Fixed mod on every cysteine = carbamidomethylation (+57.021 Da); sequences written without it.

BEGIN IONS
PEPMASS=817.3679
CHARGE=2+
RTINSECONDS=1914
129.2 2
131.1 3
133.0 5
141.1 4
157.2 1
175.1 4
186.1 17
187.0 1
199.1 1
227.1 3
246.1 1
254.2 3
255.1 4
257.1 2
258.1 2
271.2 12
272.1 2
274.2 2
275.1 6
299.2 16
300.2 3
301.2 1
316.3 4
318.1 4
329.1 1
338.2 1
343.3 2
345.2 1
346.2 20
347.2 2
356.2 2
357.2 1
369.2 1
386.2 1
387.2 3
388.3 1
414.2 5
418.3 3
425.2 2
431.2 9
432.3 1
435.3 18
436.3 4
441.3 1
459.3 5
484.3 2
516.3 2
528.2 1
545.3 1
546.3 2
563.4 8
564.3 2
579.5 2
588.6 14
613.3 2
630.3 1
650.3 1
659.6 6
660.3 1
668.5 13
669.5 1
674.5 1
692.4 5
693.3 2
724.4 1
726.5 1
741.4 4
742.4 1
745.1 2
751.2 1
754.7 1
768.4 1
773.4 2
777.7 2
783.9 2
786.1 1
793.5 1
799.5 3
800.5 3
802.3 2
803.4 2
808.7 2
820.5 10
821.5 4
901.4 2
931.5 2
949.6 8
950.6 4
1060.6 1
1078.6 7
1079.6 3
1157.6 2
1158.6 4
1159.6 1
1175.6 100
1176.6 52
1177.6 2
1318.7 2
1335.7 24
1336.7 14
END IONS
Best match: GGALCPEEQEQPYR, 0.99
PTMs: only the fixed ones; Calculated monoisotopic mass: 1632.7202 Da; Precursor error: +0.6 ppm; Intensity explained: 69%; Bond coverage: 10 of 13; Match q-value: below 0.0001; Protein's organism: Toxoplasma gondii; Observed mass: 1632.721 Da
Peak assignments: y1+ 175.1; y3+ 435.3; y4+ 563.4; y5+ 692.4; y6+ 820.5; y7+ 949.6; y8+ 1078.6; y9+ 1175.6; y9++ 588.6; y10+ 1335.7; y10++ 668.5; b3+ 186.1; b4+ 299.2; b5+ 459.3; y3-NH3+ 418.3; y9-NH3+ 1158.6; a4+ 271.2; a5+ 431.2; y3+ isotope 436.3; y4+ isotope 564.3; y5+ isotope 693.3; y6+ isotope 821.5; y7+ isotope 950.6; y8+ isotope 1079.6; y9-NH3+ isotope 1159.6; y9+ isotope 1176.6; y10+ isotope 1336.7

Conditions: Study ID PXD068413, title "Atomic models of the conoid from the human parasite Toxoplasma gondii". In terms of species, the sample is from Toxoplasma gondii. enzyme=trypsin. For these measurements the instrument was Orbitrap Eclipse. Low-resolution MS/MS; allow 0.5 m/z on fragment masses.